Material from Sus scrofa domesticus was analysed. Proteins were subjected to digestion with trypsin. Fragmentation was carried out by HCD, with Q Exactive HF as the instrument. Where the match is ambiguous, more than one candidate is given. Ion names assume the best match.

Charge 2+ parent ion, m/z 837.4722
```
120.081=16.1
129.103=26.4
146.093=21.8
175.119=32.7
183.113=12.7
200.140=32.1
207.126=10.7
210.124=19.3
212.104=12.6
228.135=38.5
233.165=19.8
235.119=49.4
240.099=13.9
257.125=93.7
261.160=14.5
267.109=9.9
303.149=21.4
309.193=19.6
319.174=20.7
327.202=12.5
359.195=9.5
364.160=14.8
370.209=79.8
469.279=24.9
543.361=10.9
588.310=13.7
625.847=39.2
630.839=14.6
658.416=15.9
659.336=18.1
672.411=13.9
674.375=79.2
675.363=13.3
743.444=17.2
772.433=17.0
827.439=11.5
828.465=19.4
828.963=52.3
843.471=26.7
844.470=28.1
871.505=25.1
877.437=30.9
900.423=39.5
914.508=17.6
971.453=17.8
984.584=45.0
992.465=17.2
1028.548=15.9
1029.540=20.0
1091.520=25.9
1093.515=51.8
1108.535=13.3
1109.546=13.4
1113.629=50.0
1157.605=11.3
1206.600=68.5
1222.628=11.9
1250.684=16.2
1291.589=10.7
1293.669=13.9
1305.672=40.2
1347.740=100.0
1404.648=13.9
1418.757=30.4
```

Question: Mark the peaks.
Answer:
ion	m/z
y1	175.119
a2	200.140
b2-H2O	210.124
b2	228.135
b3-H2O	309.193
b3	327.202
int PHE	364.160
y5	543.361
y11²⁺	625.847
y6	672.411
y12²⁺	674.375
y7	743.444
precursor-H2O²⁺	828.465
precursor-NH3²⁺	828.963
y8	871.505
y9	984.584
y10	1113.629
y11	1250.684
y12	1347.740

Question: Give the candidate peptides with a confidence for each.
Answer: QVVPHELQAEAALLR [0.99]
Probable second peptide in the scan: FLEQQNAALAAEVNR, 2+, precursor 837.44. Ions: b2 261.160, y5 588.310, y7 772.433, y8 843.471, y9 914.508, y10 1028.548, b11 1157.605